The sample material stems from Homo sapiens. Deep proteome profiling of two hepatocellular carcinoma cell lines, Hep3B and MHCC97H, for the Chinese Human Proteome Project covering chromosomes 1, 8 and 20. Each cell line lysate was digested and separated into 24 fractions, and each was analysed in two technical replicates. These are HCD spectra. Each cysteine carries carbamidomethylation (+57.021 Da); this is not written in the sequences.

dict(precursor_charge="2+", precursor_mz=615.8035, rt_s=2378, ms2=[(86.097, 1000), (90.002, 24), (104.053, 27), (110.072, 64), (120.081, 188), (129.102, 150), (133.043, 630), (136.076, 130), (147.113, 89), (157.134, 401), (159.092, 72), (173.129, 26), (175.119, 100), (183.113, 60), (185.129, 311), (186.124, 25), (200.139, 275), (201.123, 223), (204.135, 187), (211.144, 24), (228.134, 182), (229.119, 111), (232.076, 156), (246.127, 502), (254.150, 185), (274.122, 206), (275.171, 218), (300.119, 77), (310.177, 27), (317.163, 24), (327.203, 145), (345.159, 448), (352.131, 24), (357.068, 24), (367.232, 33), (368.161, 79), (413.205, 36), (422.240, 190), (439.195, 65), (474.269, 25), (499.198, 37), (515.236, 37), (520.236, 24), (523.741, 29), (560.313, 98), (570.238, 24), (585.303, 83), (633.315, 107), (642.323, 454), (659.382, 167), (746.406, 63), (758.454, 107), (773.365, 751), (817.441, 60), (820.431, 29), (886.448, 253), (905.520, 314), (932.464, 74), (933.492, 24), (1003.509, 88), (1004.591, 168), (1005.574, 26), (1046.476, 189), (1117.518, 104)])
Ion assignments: 147.113 y1 | 204.135 y2 | 275.171 y3 | 422.240 y4 | 585.303 y5 | 642.323 y6 | 773.365 y7 | 886.448 y8 | 1046.476 y9 | 523.741 y9++ | 1117.518 y10 | 185.129 b2 | 345.159 b3 | 129.102 y1-H2O | 186.124 y2-H2O | 157.134 a2 | 317.163 a3 | 232.076 AC internal | 246.127 CI-CO internal | 274.122 CI internal | 352.131 MGY internal | 368.161 GYF internal | 439.195 GYFA internal | 499.198 MGYF internal | 86.097 L/I immonium | 104.053 M immonium | 120.081 F immonium | 133.043 C(cam) immonium | 136.076 Y immonium
Putative peptide: LACIMGYFAGK
Assignment confidence: 0.99
Modified residues: only the fixed ones
Backbone bonds with an ion: 10 of 10
Source protein: OCIA domain-containing protein 1 (OCIAD1, Q9NX40)
Residues: 81-91
Species: Homo sapiens
Residues the ladder does not order: none
Apparently also in the isolation window: NLVFVVGLSQR, charge 2, m/z 616.36; its peaks: 175.119 y1 | 228.134 b2 | 327.203 b3 | 474.269 b4 | 560.313 y5 | 659.382 y6 | 758.454 y7 | 905.520 y8 | 1004.591 y9